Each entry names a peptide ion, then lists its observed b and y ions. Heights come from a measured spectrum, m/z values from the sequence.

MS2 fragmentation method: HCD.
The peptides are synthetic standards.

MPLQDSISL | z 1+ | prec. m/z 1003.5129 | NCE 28
#1 219.134(42) y2+
#2 229.101(116) b2+
#3 342.185(368) b3+
#4 470.243(653) b4+
#5 585.270(1000) b5+
#6 662.336(200) y6+
#7 672.302(811) b6+
#8 775.420(42) y7+
#9 785.386(905) b7+
#10 872.418(537) b8+

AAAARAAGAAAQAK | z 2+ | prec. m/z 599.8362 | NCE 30
#1 143.081(90) b2+
#2 214.119(120) b3+
#3 218.150(420) y2+
#4 285.156(90) b4+
#5 356.198(40) b9++
#6 391.717(50) b10++
#7 417.246(50) y4+
#8 491.265(90) b12++
#9 493.281(60) y11++
#10 512.294(60) b6+
#11 528.799(90) y12++
#12 564.318(210) y13++
#13 583.331(40) b7+
#14 640.353(60) b8+
#15 687.378(40) y8+
#16 711.390(130) b9+
#17 782.427(310) b10+
#18 853.464(40) b11+
#19 914.517(50) y10+
#20 981.522(1000) b12+
#21 985.554(30) y11+
#22 1052.560(30) b13+
#23 1056.591(40) y12+

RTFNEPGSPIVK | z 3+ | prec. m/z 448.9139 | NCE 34
#1 147.113(160) y1+
#2 228.663(30) y4++
#3 246.181(200) y2+
#4 258.156(190) b2+
#5 349.216(290) y7++
#6 359.265(30) y3+
#7 405.224(340) b3+
#8 456.318(320) y4+
#9 519.267(1000) b4+
#10 543.350(90) y5+
#11 600.372(350) y6+
#12 648.310(390) b5+
#13 697.424(590) y7+
#14 802.384(30) b7+

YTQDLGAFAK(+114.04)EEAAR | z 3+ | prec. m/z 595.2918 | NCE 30
#1 175.119(160) y1+
#2 246.156(130) y2+
#3 265.118(350) b2+
#4 317.193(260) y3+
#5 393.177(30) b3+
#6 409.212(330) y6++
#7 444.730(330) y7++
#8 446.236(410) y4+
#9 508.204(120) b4+
#10 518.265(400) y8++
#11 553.783(150) y9++
#12 575.278(1000) y5+
#13 582.294(310) y10++
#14 621.288(40) b5+
#15 638.836(250) y11++
#16 678.309(30) b6+
#17 696.349(240) y12++
#18 749.346(80) b7+
#19 760.379(230) y13++
#20 810.902(200) y14++
#21 817.416(600) y6+
#22 888.453(630) y7+
#23 896.415(20) b8+
#24 967.452(20) b9+
#25 1035.522(410) y8+
#26 1106.559(130) y9+
#27 1163.580(350) y10+
#28 1276.664(80) y11+
#29 1391.691(60) y12+

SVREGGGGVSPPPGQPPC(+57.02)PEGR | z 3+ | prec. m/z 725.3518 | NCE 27
#1 232.140(30) y2+
#2 358.163(20) y6++
#3 406.690(350) y7++
#4 443.723(30) b10++
#5 458.236(30) y4+
#6 472.251(20) b4+
#7 492.249(100) b11++
#8 540.775(80) b12++
#9 547.756(60) y10++
#10 596.282(310) y11++
#11 644.809(1000) y12++
#12 681.842(80) b15++
#13 688.325(60) y13++
#14 700.337(50) b8+
#15 715.319(100) y6+
#16 730.368(10) b16++
#17 799.406(190) b9+
#18 812.372(490) y7+
#19 886.438(740) b10+
#20 940.431(20) y8+
#21 983.490(30) b11+
#22 997.452(50) y9+
#23 1094.505(280) y10+
#24 1191.557(210) y11+
#25 1234.617(30) b14+
#26 1288.610(60) y12+
#27 1362.676(150) b15+

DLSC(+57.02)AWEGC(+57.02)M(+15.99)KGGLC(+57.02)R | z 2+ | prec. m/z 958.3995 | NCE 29
#1 175.119(270) y1+
#2 229.118(240) b2+
#3 316.150(120) b3+
#4 335.150(140) y2+
#5 505.255(170) y4+
#6 547.218(140) b5+
#7 562.277(580) y5+
#8 685.294(280) y11++
#9 690.372(270) y6+
#10 720.813(340) y12++
#11 800.828(170) y13++
#12 837.407(130) y7+
#13 844.344(610) y14++
#14 900.886(410) y15++
#15 997.438(170) y8+
#16 1054.459(1000) y9+
#17 1183.502(610) y10+
#18 1369.581(420) y11+

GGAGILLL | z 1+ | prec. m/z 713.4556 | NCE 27
#1 243.109(150) b4+
#2 245.186(30) y2+
#3 356.193(590) b5+
#4 358.270(90) y3+
#5 469.277(1000) b6+
#6 471.354(10) y4+
#7 528.376(10) y5+
#8 582.361(600) b7+
#9 599.413(10) y6+